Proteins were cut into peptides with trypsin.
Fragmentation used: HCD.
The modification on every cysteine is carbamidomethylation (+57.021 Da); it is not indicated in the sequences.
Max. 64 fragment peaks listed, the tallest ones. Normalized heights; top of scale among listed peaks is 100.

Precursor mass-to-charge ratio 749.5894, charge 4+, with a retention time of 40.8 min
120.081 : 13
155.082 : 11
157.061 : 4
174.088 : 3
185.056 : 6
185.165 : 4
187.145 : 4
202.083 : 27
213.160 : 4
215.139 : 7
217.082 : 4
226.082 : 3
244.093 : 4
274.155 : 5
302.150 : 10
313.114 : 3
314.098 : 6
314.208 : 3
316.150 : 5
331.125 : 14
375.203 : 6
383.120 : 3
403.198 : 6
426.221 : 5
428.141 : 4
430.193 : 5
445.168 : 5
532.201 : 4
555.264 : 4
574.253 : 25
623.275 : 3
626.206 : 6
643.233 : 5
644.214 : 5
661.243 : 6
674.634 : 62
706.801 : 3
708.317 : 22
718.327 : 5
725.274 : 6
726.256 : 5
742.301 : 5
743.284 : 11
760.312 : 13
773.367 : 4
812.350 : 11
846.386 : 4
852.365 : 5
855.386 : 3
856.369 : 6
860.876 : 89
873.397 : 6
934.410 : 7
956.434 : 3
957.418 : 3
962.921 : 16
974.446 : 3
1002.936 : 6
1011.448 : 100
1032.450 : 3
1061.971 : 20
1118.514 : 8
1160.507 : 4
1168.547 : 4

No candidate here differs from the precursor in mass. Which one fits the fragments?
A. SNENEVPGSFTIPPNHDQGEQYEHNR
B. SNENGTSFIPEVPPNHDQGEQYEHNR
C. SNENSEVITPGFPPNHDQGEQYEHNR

Answer: C
Matched b and y ions stand at 13 for A, 13 for B and 26 for C.

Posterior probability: 0.99
Peak assignments: 120.081 = F immonium | 155.082 = internal-PG | 174.088 = a2 | 185.056 = b2-NH3 | 185.165 = internal-VI-CO | 187.145 = internal-IT-CO | 202.083 = b2 | 213.160 = internal-VI | 215.139 = internal-IT | 217.082 = internal-SE | 226.082 = internal-NE-H2O | 244.093 = internal-NE | 302.150 = internal-PGF | 313.114 = b3-H2O | 314.098 = b3-NH3 | 314.208 = internal-VIT | 316.150 = internal-SEV | 331.125 = b3 | 403.198 = internal-TPGF | 426.221 = y3 | 428.141 = b4-NH3 | 430.193 = internal-NSEV | 445.168 = b4 | 532.201 = b5 | 555.264 = y4 | 574.253 = y14³⁺ | 623.275 = y15³⁺ | 643.233 = b6-H2O | 644.214 = b6-NH3 | 661.243 = b6 | 674.634 = y17³⁺ | 706.801 = y11²⁺ | 708.317 = y18³⁺ | 718.327 = y5 | 742.301 = b7-H2O | 743.284 = b7-NH3 | 760.312 = b7 | 812.350 = y13²⁺ | 846.386 = y6 | 852.365 = y14-NH3²⁺ | 855.386 = b8-H2O | 856.369 = b8-NH3 | 860.876 = y14²⁺ | 873.397 = b8 | 934.410 = y15²⁺ | 956.434 = b9-H2O | 957.418 = b9-NH3 | 962.921 = y16²⁺ | 974.446 = b9 | 1002.936 = y17-NH3²⁺ | 1011.448 = y17²⁺ | 1032.450 = y8 | 1061.971 = y18²⁺ | 1118.514 = y19²⁺ | 1160.507 = y9